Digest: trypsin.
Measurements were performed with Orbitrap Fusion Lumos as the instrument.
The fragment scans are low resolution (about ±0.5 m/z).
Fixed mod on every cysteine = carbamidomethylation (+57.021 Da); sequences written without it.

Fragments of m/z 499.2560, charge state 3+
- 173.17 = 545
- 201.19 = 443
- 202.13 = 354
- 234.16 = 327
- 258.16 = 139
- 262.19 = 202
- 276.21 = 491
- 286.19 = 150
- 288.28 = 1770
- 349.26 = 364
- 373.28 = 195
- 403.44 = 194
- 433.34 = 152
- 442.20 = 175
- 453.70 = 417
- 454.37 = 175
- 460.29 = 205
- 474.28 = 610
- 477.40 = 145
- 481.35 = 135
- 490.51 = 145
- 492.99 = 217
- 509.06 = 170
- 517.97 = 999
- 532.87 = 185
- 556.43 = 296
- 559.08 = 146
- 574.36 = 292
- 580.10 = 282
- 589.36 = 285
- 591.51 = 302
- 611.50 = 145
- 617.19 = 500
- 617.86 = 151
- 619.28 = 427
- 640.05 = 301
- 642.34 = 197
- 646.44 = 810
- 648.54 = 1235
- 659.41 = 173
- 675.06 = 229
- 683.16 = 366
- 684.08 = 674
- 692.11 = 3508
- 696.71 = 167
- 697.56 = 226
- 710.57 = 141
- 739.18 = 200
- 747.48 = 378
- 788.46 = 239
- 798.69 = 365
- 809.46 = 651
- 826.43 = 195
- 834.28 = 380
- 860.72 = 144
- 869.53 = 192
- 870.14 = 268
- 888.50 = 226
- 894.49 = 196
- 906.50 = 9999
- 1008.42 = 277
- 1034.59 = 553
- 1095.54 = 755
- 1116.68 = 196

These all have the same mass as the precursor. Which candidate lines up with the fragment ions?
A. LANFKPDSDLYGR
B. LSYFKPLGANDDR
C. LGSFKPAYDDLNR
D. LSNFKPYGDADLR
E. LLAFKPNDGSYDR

Answer: D (LSNFKPYGDADLR).

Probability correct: 99%
Fragment matches:
y8	906.50
y12²⁺	692.11
y2	288.28
y11²⁺	648.54
y9²⁺	517.97
y6	646.44
y7	809.46
y4	474.28
y9	1034.59
a2	173.17
b2	201.19
y8²⁺	453.70
y10²⁺	591.51
y5	589.36
y8-H2O	888.50